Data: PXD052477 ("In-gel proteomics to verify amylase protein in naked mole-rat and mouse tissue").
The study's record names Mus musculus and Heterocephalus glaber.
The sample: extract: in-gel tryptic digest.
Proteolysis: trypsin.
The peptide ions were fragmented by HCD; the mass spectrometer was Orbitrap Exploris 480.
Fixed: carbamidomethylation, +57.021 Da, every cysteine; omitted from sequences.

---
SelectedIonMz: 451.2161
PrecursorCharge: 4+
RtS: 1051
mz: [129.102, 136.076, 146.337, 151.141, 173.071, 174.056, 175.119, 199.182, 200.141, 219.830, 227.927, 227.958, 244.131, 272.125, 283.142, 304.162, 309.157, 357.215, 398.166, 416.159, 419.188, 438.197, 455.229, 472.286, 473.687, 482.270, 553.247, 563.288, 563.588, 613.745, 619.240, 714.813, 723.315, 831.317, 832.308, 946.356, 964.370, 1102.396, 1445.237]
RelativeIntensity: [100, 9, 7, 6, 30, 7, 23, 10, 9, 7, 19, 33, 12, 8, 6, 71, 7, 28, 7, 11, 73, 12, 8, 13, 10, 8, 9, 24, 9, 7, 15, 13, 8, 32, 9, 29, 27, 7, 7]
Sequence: IKDPNAAKPDDW(+31.99)DER
Certainty: low
Matched peaks:
- y1, 175.119
- internal-AK, 200.141
- internal-KD, 244.131
- internal-PNA, 283.142
- y2, 304.162
- b3, 357.215
- internal-DPNA, 398.166
- y3, 419.188
- y7-H2O++, 473.687
- internal-PNAAK, 482.270
- y14+++, 563.588
- y4-H2O, 619.240
- y12-NH3++, 714.813
- y12++, 723.315
- y7-H2O, 946.356
- y7, 964.370